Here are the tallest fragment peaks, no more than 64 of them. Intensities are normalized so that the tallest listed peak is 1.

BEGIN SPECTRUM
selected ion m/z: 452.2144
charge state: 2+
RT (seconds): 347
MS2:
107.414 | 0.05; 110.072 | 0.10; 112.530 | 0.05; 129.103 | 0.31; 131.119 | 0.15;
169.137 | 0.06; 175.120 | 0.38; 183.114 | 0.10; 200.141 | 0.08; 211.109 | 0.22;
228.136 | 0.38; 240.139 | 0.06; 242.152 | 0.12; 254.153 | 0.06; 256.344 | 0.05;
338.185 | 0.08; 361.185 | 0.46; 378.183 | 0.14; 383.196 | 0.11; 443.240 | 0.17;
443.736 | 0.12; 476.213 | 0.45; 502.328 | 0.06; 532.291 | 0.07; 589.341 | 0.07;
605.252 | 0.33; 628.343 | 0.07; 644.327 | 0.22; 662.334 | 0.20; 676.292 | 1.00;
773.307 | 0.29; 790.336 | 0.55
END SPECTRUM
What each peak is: y1 +R = 175.120; y3 +GE = 361.185; y4 +D = 476.213; y5 +E = 605.252; y6 +A = 676.292; y7 +N = 790.336; b2 +LN = 228.136; y7-NH3 = 773.307; b2-NH3 = 211.109; a2 = 200.141
Candidates:
  LNAEDGER | confident
Modifications: none
Elemental formula: C35H58N12O16
Monoisotopic mass: 902.4094 Da
Backbone bonds with an ion: 6 of 7
Source protein: Uncharacterized protein (DEACI_4037, A0A8S0WRC4)
Residues: 18-25
Observed mass: 902.414 Da

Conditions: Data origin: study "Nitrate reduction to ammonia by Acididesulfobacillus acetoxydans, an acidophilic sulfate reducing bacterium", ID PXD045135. Biological source: Acididesulfobacillus acetoxydans. Peptides were generated by digestion with trypsin. Fragmentation by HCD; spectra measured on Orbitrap Exploris 480.